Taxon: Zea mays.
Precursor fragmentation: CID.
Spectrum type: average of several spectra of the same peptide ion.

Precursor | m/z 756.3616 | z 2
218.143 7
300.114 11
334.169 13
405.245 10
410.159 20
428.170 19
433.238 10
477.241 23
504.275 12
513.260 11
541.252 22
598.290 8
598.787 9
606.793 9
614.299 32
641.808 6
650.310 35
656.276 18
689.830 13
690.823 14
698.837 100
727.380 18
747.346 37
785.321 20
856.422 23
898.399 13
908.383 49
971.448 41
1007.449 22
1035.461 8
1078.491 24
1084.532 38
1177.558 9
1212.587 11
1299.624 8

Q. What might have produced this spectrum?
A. DPSQLDELHC(+57.02)VAK
Probability: 99%

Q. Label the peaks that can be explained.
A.
218.143,y2
300.114,b3
410.159,b4-H2O
428.170,b4
477.241,y4
513.260,a5
541.252,b5
598.290,y10-NH3++
598.787,y10-NH3++ isotope
606.793,y10++
614.299,y5
641.808,y11-NH3++
650.310,y11++
656.276,b6
689.830,y12-H2O++
698.837,y12++
727.380,y6
747.346,precursor-H2O++
785.321,b7
856.422,y7
898.399,b8
971.448,y8
1007.449,a9
1035.461,b9
1084.532,y9
1212.587,y10
1299.624,y11